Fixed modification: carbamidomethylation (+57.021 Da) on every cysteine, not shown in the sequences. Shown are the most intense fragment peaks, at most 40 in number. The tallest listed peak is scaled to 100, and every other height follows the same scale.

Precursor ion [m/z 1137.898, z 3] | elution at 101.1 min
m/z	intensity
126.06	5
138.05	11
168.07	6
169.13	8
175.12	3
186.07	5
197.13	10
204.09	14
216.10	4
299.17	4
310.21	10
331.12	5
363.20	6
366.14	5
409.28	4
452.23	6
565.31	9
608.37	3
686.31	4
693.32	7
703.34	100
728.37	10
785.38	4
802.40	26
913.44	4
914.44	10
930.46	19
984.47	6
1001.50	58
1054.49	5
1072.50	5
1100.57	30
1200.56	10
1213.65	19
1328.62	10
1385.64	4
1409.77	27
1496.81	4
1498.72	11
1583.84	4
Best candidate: NSLHLYGESAQQGLSQDSSPVLVAQVPNESTR (99%)
Theoretical neutral mass: 3410.6702 Da | Share of listed intensity explained: 90% | Bonds covered: 20 of 31 | From protein: Ras-related protein Rab-19 (Rab19, P35294) | Location: 183-214 | Protein's organism: Mus musculus | Order not fixed by the main ion series: N1-H4, G7-E8, S9-A10, S15-D17, P20-V21, P27-E29, S30-T31
Interpreted peaks:
ion	m/z
y1	175.12
y3	363.20
y6	703.34
y7	802.40
y8	930.46
y9	1001.50
y10	1100.57
y11	1213.65
y13	1409.77
y14	1496.81
y15	1583.84
b4	452.23
b5	565.31
b6	728.37
b8	914.44
b10	1072.50
b11	1200.56
b12	1328.62
b13	1385.64
b13²⁺	693.32
b14	1498.72
y6-NH3	686.31
y8-NH3	913.44
y9-NH3	984.47
b10-H2O	1054.49
int. PV-CO	169.13
int. PV	197.13
int. SQ	216.10
int. QGL	299.17
int. PVL	310.21
int. SQD	331.12
int. PVLV	409.28
int. PVLVAQ	608.37

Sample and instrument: The biological source of the sample is Mus musculus. Recorded for this sample: genotype: wild type; material: intestine; extract: integral membrane fraction (carbonate-extracted); time: adult. For digestion, trypsin was used.